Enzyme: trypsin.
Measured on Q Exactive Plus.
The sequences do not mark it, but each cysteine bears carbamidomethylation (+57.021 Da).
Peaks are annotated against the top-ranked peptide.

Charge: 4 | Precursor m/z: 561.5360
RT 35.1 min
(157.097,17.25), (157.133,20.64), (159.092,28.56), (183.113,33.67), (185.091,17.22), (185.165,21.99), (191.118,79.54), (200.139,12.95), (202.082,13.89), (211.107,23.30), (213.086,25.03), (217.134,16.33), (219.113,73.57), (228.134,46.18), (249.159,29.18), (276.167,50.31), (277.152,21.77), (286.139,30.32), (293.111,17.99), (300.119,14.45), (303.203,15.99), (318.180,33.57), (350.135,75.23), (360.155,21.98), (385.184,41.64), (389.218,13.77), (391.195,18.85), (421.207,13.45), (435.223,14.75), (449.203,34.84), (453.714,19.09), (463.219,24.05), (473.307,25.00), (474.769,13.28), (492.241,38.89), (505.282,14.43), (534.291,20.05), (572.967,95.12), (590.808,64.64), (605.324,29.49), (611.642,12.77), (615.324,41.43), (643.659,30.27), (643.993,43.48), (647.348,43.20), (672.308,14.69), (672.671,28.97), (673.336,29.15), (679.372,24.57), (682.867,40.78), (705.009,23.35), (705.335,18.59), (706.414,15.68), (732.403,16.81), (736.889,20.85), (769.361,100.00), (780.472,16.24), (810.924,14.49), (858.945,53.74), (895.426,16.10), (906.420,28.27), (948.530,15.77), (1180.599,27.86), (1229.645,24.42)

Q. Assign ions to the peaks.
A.
672.308  y(5)
769.361  y(6)
385.184  y(6)^2
906.420  y(7)
453.714  y(7)^2
1229.645  y(10)
615.324  y(10)^2
679.372  y(11)^2
736.889  y(12)^2
858.945  y(14)^2
572.967  y(14)^3
643.659  y(16)^3
672.671  y(17)^3
228.134  b(2)
211.107  b(2)-17
200.139  a(2)
300.119  int(SPD)
360.155  int(DPF)
391.195  int(FDK)
643.993  y(16)^3 iso1

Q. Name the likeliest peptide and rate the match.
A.
1. LNSPDPFDKPLIHPNYYGR 0.99
Likely also present: AFVAIGDNNGHIGLGVK [z=3] - b(2) 219.113, y(3) 303.203, b(3) 318.180, b(4) 389.218, y(5) 473.307, y(8) 780.472, y(12) 1180.599